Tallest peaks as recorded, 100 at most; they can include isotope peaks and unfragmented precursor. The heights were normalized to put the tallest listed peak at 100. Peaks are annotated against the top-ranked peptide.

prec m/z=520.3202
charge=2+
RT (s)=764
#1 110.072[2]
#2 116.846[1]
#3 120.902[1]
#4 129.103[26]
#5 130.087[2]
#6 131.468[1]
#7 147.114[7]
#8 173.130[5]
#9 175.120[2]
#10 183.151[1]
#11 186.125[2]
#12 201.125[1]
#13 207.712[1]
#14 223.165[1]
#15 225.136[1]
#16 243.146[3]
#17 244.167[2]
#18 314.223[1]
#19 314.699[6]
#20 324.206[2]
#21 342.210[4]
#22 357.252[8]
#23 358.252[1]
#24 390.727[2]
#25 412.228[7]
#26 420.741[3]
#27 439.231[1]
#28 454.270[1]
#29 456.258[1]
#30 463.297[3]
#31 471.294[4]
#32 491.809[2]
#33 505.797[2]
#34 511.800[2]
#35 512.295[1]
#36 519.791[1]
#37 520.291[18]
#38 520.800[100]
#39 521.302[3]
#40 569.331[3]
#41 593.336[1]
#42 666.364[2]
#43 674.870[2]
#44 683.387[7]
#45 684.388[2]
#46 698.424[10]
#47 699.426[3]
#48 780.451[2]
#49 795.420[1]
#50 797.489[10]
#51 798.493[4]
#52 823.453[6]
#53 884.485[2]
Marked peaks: y1-H2O 129.103; y1-NH3 130.087; y1 147.114; internal-GK 186.125; b3-H2O 225.136; b3 243.146; b4-H2O 324.206; y3 357.252; y3 isotope 358.252; b8 2+ 390.727; b5-NH3 439.231; y4-NH3 454.270; b5 456.258; y8 2+ 463.297; y4 471.294; y9 2+ 491.809; p-NH3 2+ 511.800; b7-NH3 666.364; b7 683.387; b7 isotope 684.388; y6 698.424; y6 isotope 699.426; y7 797.489; y7 isotope 798.493
ID: GGKVNINPLK (prob. 99%)
Modified residues: none | Precursor mass error: +7.0 ppm | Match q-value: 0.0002 | Residues whose order the peaks leave open: none

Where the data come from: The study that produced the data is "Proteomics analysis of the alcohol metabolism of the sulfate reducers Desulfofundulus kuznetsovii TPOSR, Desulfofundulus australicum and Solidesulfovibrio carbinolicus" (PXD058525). Recorded for this sample: material: cells; genotype: wild type; treatment: electron donor: ethanol; dose: 20 mM; medium: sulfate basal medium with cobalt and vitamin B12; time: mid-exponential phase. Enzyme used for proteolysis: trypsin. The instrument was Orbitrap Exploris 480, and the fragmentation method was HCD.